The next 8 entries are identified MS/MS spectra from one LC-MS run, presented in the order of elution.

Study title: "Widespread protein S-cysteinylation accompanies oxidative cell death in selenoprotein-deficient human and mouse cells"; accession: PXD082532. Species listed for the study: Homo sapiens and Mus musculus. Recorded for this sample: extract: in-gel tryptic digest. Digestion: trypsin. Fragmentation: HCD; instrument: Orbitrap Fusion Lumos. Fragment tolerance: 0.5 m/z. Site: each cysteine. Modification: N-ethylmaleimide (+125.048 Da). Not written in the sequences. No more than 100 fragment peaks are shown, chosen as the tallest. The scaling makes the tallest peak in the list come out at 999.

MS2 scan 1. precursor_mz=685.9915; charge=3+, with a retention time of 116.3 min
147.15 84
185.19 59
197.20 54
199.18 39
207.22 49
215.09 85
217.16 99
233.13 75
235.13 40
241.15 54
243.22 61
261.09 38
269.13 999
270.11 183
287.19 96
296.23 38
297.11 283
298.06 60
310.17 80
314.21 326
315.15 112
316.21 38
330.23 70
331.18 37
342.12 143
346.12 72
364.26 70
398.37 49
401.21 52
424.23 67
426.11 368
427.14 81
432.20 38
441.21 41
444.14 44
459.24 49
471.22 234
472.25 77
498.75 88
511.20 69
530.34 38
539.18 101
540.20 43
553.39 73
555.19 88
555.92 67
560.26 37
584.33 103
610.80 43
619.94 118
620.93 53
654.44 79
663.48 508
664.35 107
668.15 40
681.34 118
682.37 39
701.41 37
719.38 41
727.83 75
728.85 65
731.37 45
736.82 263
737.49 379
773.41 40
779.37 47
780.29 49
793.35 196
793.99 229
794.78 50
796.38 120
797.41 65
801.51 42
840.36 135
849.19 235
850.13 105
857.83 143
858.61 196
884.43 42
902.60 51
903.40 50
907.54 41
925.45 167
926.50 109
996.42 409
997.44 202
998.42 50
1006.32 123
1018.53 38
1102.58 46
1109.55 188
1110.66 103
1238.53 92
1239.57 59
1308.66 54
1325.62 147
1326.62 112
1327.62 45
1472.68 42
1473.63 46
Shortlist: {"CLELFSELAEDKENYK": "almost certain"}
Theoretical neutral mass: 2054.9507 Da
Matched intensity: 43%
Fragment annotation: y1 at 147.15, y2 at 310.17, a2 at 314.21, b2 at 342.12, y3 at 424.23, b3 at 471.22, b3 13C at 472.25, y8²⁺ at 498.75, y4 at 553.39, y9²⁺ at 555.19, b4 at 584.33, y10²⁺ at 619.94, y11²⁺ at 663.48, y5 at 681.34, y5 13C at 682.37, b5 at 731.37, y12²⁺ at 736.82, y6-NH3 at 779.37, y13²⁺ at 793.35, y6 at 796.38, y6 13C at 797.41, y14²⁺ at 857.83, y7 at 925.45, y7 13C at 926.50, y8 at 996.42, y8 13C at 997.44, y9 at 1109.55, y9 13C at 1110.66, y10 at 1238.53, y10 13C at 1239.57, y11 at 1325.62, y11 13C at 1326.62, y12 at 1472.68, y12 13C at 1473.63

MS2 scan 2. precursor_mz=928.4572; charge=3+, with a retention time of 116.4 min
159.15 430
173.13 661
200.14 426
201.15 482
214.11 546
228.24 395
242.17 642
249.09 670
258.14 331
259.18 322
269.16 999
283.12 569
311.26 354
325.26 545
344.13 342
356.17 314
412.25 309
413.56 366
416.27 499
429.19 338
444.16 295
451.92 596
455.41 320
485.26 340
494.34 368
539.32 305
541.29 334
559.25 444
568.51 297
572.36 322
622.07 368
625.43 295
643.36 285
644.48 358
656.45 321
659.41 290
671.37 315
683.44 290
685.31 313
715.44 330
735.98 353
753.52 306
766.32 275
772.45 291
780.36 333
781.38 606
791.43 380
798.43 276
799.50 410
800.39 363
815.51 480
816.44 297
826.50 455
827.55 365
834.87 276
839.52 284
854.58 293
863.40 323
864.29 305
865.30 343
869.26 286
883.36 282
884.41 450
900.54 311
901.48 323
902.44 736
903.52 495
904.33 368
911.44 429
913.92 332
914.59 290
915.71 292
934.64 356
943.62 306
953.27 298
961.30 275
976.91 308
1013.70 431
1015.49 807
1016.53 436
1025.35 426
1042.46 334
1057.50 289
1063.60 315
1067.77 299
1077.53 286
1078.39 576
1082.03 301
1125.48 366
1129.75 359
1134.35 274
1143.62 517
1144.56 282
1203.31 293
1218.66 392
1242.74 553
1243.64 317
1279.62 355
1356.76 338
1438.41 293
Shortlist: {"SLDKDGTGQIQVNIQEWLQLTM[Oxidation]YS": "almost certain"}
Theoretical neutral mass: 2782.3484 Da
Matched intensity: 29%
Fragment annotation: W immonium at 159.15, a2 at 173.13, b2 at 201.15, y2 at 269.16, y3 at 416.27, b4 at 444.16, b9²⁺ at 451.92, b5 at 559.25, b11²⁺ at 572.36, b12²⁺ at 622.07, b15²⁺ at 799.50, b9 at 902.44, b9 13C at 903.52, b18²⁺ at 1013.70, b10 at 1015.49, b10 13C at 1016.53, y8 at 1057.50, b19²⁺ at 1077.53, b20²⁺ at 1134.35, b11 at 1143.62, b11 13C at 1144.56, b12 at 1242.74, b12 13C at 1243.64, b13 at 1356.76

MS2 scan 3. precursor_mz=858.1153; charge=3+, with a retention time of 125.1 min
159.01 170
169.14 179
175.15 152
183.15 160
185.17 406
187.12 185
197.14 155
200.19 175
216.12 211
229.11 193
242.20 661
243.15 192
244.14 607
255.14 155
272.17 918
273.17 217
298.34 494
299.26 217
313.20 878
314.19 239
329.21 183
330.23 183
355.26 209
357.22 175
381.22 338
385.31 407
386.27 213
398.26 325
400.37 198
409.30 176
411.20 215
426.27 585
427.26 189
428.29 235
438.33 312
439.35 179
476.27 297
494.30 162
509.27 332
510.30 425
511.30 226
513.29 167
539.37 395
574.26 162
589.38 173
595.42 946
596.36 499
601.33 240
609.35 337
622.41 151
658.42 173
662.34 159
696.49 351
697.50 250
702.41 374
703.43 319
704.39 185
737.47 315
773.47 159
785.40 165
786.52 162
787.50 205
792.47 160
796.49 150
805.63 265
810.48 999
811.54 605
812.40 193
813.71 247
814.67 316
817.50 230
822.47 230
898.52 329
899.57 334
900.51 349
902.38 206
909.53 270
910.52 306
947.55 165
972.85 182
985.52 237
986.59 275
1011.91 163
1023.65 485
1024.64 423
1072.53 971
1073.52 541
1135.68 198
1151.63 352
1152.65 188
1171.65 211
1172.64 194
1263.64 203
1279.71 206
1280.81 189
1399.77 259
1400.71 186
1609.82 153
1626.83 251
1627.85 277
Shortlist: {"DAGLGVYSLALLNNVSYNVVEFSK": "highly likely"}
Theoretical neutral mass: 2571.3221 Da
Matched intensity: 22%
Fragment annotation: a2 at 159.01, b2-H2O at 169.14, b2 at 187.12, a3 or y2-H2O at 216.12, b3 at 244.14, a4 at 329.21, b4 at 357.22, y3 at 381.22, y4 at 510.30, b6 at 513.29, y5 at 609.35, b7-H2O at 658.42, b16-H2O²⁺ at 785.40, y14²⁺ at 813.71, y7 at 822.47, b10 at 947.55, y8 at 985.52, y9 at 1072.53, y9 13C at 1073.52, y10 at 1171.65, y10 13C at 1172.64, y12 at 1399.77, y12 13C at 1400.71

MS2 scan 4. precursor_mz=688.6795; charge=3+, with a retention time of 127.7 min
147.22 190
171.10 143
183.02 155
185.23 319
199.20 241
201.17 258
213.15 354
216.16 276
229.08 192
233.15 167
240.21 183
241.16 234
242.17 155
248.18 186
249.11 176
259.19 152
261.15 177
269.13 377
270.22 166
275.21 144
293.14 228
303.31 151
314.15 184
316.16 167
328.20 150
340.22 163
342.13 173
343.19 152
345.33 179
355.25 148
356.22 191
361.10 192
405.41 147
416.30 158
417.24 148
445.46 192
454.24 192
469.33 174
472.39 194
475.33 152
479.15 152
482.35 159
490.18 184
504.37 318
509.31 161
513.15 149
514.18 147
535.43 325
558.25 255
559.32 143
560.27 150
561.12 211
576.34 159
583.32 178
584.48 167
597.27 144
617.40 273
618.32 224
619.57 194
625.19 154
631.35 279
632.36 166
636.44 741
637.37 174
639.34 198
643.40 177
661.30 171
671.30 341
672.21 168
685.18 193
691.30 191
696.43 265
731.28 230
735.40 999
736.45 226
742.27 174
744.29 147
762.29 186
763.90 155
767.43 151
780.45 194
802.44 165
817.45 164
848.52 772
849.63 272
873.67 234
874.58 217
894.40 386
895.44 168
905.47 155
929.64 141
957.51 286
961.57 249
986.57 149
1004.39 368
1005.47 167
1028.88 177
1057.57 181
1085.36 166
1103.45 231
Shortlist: {"EMSCIAEDVIIVTSSLTK": "almost certain"}
Theoretical neutral mass: 2063.0166 Da
Matched intensity: 27%
Fragment annotation: y1 at 147.22, a2 at 233.15, y2 at 248.18, b2 at 261.15, y5 at 535.43, y6 at 636.44, y6 13C at 637.37, b5-H2O at 671.30, b5-H2O 13C at 672.21, y7 at 735.40, y7 13C at 736.45, b6-H2O at 742.27, y8 at 848.52, y8 13C at 849.63, y9 at 961.57, b8 at 1004.39, b8 13C at 1005.47, b9 at 1103.45

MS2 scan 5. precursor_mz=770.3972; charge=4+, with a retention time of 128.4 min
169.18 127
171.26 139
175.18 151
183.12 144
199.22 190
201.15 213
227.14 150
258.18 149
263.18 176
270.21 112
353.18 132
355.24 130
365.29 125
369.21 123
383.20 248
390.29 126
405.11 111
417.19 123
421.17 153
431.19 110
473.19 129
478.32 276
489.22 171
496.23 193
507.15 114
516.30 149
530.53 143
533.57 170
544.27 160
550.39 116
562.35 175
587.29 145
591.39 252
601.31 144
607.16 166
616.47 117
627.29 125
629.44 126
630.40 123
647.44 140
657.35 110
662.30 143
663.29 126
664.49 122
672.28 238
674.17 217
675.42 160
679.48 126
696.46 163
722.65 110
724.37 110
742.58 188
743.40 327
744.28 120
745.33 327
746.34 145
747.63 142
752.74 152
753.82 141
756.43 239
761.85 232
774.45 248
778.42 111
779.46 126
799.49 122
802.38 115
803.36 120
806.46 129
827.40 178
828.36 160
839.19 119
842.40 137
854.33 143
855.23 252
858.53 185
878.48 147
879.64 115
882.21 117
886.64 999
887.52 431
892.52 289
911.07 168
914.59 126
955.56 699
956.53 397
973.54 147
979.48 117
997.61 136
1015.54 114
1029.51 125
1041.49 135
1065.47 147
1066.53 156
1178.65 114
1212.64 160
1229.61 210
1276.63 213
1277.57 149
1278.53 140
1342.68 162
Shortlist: {"LTAFELVYEQIPATLITDSMVAAAM[Oxidation]AHR": "almost certain"}
Theoretical neutral mass: 3077.5566 Da
Matched intensity: 28%
Fragment annotation: y1 at 175.18, a3 at 258.18, y3 at 383.20, b5-H2O at 544.27, b5 at 562.35, y5 at 601.31, b6-H2O at 657.35, y6 at 672.28, y7 at 743.40, y7 13C at 744.28, b7-H2O at 756.43, b7 at 774.45, y15²⁺ or y22³⁺ at 802.38, y8 at 842.40, y17²⁺ at 886.64, y26³⁺ or y9-H2O at 955.56, y9 at 973.54, b9 at 1066.53, y12 at 1276.63, y12 13C at 1277.57

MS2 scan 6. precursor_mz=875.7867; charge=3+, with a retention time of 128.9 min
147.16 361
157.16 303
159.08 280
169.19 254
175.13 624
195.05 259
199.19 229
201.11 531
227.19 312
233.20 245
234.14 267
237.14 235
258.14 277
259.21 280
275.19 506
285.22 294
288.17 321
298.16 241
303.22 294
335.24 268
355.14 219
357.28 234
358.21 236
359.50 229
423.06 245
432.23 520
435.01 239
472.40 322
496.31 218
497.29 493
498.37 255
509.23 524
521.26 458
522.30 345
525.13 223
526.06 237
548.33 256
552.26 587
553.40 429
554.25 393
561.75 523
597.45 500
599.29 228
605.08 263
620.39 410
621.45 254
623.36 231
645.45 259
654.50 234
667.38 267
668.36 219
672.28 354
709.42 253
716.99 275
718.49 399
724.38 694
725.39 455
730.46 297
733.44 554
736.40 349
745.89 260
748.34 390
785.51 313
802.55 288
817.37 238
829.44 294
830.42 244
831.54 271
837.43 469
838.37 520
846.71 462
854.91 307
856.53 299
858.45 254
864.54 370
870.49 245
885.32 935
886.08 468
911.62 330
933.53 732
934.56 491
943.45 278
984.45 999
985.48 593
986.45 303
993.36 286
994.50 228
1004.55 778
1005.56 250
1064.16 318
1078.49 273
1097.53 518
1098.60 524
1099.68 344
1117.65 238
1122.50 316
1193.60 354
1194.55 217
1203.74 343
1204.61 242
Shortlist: {"HVVDATLQEEACSLASLLVSVTSK": "almost certain"}
Theoretical neutral mass: 2624.3367 Da
Matched intensity: 27%
Fragment annotation: y1 at 147.16, y2 at 234.14, b2 at 237.14, y3 at 335.24, b9²⁺ at 497.29, y5 at 521.26, b10²⁺ at 561.75, b11²⁺ at 597.45, y6 at 620.39, b6 at 623.36, y13²⁺ at 716.99, y7 at 733.44, b7 at 736.40, b13-H2O²⁺ at 745.89, b14-H2O²⁺ at 802.55, y15²⁺ at 817.37, y8-NH3 at 829.44, b8 at 864.54, y9 at 933.53, y9 13C at 934.56, y10 at 1004.55, y10 13C at 1005.56, y11 at 1117.65, b10 at 1122.50, b11 at 1193.60, b11 13C at 1194.55

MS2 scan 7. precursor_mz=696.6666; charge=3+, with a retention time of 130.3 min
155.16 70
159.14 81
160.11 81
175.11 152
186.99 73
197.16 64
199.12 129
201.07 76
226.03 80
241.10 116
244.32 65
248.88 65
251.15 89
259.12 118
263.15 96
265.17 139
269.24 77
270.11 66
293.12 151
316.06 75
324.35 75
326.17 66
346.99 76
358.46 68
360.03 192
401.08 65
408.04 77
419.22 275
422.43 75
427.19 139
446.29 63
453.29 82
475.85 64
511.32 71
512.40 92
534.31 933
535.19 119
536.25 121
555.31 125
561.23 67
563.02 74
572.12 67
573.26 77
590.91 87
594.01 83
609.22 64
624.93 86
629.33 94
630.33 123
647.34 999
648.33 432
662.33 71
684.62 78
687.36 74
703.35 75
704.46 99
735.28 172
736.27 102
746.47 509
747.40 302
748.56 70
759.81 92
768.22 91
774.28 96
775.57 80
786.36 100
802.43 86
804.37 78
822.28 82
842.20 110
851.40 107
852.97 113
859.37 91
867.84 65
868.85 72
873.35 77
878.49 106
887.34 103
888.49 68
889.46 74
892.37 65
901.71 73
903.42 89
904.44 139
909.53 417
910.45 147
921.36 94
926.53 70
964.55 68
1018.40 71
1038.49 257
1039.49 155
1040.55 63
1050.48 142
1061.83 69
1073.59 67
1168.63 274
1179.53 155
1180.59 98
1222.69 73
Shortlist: {"YEELAESVEEYVLDMLR": "almost certain"}
Theoretical neutral mass: 2086.9769 Da
Matched intensity: 49%
Fragment annotation: y1 at 175.11, a2 at 265.17, b2 at 293.12, y3 at 419.22, y4 at 534.31, y10-H2O²⁺ at 624.93, y5-H2O at 629.33, y5-NH3 at 630.33, y5 at 647.34, y5 13C at 648.33, b6 at 735.28, b6 13C at 736.27, y6 at 746.47, y6 13C at 747.40, b7-H2O at 804.37, b7 at 822.28, b8-H2O at 903.42, y7 at 909.53, y7 13C at 910.45, b8 at 921.36, y8 at 1038.49, y8 13C at 1039.49, b9 at 1050.48, b10 at 1179.53, b10 13C at 1180.59

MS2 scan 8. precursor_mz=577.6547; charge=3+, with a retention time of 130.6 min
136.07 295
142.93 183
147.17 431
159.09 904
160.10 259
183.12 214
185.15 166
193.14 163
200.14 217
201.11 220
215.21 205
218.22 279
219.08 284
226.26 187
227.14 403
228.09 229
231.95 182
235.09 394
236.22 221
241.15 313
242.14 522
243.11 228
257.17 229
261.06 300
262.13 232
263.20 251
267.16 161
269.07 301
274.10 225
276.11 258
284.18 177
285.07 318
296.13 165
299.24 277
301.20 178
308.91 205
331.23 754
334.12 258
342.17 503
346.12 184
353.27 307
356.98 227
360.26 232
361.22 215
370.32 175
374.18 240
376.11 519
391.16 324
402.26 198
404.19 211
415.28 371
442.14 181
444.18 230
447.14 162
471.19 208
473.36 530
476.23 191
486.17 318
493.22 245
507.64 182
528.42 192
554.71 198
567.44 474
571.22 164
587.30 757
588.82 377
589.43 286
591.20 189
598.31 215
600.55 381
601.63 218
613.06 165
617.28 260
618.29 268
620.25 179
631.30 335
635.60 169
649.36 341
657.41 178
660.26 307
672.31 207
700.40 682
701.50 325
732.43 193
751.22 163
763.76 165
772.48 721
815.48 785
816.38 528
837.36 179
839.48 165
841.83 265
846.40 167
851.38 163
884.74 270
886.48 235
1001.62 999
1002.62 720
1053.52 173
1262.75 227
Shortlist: {"GALLDFLWDLNAAIAK": "almost certain"}
Theoretical neutral mass: 1729.9403 Da
Matched intensity: 32%
Fragment annotation: y1 at 147.17, W immonium at 159.09, y2-H2O at 200.14, y2-NH3 at 201.11, y2 at 218.22, b3 at 242.14, y3 at 331.23, y4 at 402.26, y5 at 473.36, y6 at 587.30, b6 at 617.28, y11²⁺ at 631.30, y7 at 700.40, y7 13C at 701.50, y8 at 815.48, y8 13C at 816.38, y9 at 1001.62, y9 13C at 1002.62